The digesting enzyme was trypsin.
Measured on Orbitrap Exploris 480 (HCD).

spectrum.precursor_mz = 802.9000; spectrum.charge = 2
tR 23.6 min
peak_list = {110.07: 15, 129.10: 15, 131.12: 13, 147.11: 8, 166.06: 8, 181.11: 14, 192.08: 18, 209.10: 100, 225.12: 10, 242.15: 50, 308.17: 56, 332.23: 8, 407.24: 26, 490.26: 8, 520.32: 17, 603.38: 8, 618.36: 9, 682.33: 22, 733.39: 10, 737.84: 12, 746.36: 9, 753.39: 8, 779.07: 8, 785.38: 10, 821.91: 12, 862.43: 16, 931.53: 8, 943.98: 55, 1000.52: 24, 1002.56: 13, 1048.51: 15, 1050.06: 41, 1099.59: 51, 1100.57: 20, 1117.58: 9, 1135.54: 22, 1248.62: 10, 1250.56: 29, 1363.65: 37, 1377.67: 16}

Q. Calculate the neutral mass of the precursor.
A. Take the m/z, subtract 1.00728, multiply what remains by 2, and you get 1603.785 Da.

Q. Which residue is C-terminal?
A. K, lysine.

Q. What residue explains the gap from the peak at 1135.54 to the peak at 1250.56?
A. Here the gap is 115.02, a match for aspartate (D) with its residue mass of 115.03.

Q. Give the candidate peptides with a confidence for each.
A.
1. LQLDSWEDKASGQK, probability 0.99

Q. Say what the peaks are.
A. 147.11 is y1 | 490.26 is y5 | 618.36 is y6 | 733.39 is y7 | 862.43 is y8 | 1048.51 is y9 | 1135.54 is y10 | 1250.56 is y11 | 1363.65 is y12 | 682.33 is y12^2 | 746.36 is y13^2 | 242.15 is b2 | 129.10 is y1-H2O | 737.84 is y13-NH3^2 | 225.12 is b2-NH3
Likely co-fragmented peptide: AHVVLPFHKEMDAAQESALGKK (3+), giving 209.10 is b2 | 308.17 is b3 | 332.23 is y3 | 407.24 is b4 | 520.32 is b5 | 603.38 is y6 | 931.53 is y9 | 1002.56 is y10 | 1117.58 is y11 | 1248.62 is y12 | 1377.67 is y13